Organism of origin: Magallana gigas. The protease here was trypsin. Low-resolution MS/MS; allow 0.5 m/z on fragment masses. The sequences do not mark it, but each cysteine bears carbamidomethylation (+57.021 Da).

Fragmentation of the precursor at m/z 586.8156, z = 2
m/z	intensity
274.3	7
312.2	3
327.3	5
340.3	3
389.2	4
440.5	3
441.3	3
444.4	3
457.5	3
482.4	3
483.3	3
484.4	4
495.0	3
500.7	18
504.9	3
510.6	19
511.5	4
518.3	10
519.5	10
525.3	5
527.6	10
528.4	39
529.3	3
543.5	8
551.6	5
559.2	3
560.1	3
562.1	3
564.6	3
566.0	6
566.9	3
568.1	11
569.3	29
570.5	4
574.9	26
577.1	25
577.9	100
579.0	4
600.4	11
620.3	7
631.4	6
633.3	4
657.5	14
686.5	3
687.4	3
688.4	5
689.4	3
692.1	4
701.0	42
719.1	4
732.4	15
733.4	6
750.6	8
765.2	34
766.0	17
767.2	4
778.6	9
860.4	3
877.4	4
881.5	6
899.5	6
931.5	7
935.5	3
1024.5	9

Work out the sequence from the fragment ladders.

In neutral form, the 2+ precursor at m/z 586.8156 has a mass of 1171.617 Da.

The y ladder begins at 19.018 (water plus a proton) and is read from the C-terminus:
y2 274.3: +255.3 = a gap that may be R + V (this step gives no order)
y3 389.2: +114.9 = D
y4 518.3: +129.1 = E
y5 631.4: +113.1 = L/I
y6 732.4: +101.0 = T
y7 860.4: +128.0 = K/Q
y8 931.5: +71.1 = A
MH+ exceeds the last y ion by 241.1, corresponding to a gap that may be K/Q + L/I (this step gives no order)

Take a proton (1.007) as the start and read the b series from the N-terminus:
b ion 441.3: +440.3 = a stretch that the mass alone does not identify
b ion 899.5: +458.2 = a stretch that the mass alone does not identify
Whole peptide (MH+, less water) minus the last b ion: 255.1 = a gap that may be R + V (this step gives no order)

The steps fix [gap 241.1]A(K/Q)TLED[gap 255.3], where a mass stands for residues that they leave open. Read L as L or I.

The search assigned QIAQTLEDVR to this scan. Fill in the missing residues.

QI weighs 241.143, for the gap of 241.1.
VR weighs 255.170, for the gap of 255.3.
Total: 1171.620 Da calculated, 1171.617 Da from the precursor.

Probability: 0.99
Peaks accounted for: y2 +VR (274.3) | y3 +D (389.2) | y4 +E (518.3) | y5 +L (631.4) | y6 +T (732.4) | y7 +Q (860.4) | y8 +A (931.5) | b4 (441.3) | b8 (899.5) | b5-17 (525.3) | b8-18 (881.5) | p-18(2+) (577.9) | y6 isotope (733.4)